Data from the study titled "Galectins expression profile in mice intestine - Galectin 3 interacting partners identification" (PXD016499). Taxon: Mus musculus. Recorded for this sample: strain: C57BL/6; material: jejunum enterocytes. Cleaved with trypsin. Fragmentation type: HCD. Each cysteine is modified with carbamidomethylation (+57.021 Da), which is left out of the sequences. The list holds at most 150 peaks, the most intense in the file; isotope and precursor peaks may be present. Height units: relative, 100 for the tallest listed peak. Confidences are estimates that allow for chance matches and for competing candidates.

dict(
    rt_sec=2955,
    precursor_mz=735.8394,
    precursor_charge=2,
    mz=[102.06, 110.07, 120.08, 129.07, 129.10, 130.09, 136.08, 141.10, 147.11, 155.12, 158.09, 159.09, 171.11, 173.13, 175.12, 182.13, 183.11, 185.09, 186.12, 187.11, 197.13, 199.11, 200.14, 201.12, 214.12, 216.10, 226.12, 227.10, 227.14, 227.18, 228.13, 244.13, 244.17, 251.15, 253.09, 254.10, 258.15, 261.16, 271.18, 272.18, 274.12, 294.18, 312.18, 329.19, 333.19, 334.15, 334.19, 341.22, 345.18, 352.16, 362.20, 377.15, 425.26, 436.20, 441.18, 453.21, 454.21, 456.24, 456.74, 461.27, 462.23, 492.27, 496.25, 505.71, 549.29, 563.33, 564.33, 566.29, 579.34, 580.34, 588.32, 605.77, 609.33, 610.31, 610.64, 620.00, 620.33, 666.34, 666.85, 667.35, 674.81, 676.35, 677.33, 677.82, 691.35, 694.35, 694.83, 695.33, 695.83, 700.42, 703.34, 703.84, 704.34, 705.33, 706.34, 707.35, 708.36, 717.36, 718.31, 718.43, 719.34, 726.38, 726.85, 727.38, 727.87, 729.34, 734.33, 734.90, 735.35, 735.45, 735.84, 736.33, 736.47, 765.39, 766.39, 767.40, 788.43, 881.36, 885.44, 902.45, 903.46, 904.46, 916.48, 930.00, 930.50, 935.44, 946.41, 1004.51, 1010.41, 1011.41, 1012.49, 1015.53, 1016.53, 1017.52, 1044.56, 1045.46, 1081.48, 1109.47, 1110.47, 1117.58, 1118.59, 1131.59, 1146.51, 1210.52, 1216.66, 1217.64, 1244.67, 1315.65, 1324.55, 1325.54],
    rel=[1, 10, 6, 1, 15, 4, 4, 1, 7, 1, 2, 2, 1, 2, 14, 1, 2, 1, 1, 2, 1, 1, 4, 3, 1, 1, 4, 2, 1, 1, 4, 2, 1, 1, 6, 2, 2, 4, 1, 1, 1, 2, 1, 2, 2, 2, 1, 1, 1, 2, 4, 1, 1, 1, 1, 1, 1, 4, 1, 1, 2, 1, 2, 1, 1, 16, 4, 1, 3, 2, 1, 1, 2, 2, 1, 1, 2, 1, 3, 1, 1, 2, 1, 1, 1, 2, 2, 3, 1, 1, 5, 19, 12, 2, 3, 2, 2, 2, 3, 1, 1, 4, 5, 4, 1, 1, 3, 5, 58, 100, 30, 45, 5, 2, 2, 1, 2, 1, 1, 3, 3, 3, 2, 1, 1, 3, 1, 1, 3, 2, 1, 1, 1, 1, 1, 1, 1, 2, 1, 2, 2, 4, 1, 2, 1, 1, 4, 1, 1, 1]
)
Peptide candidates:
1. [+42.0106]-RCEFVM[+15.9949]EVTNK, 0.25
2. anything else, 0.75
Precursor neutral mass: 1469.664 Da
Marked peaks:
102.06	immonium E
120.08	immonium F
129.10	y1-H2O
130.09	y1-NH3
147.11	y1
244.13	y2-NH3
261.16	y2
345.18	y3-NH3
362.20	y3
441.18	b6(2+)
461.27	y4
505.71	b7(2+)
605.77	b9(2+)
703.84	prec-CH4SO(2+)
704.34	prec-CH4SO(2+)+i
719.34	y6-H2O
735.84	prec(2+)
881.36	b6
946.41	b7-CH4SO
1010.41	b7
1011.41	b7+i
1081.48	a8
1109.47	b8
1110.47	b8+i
1210.52	b9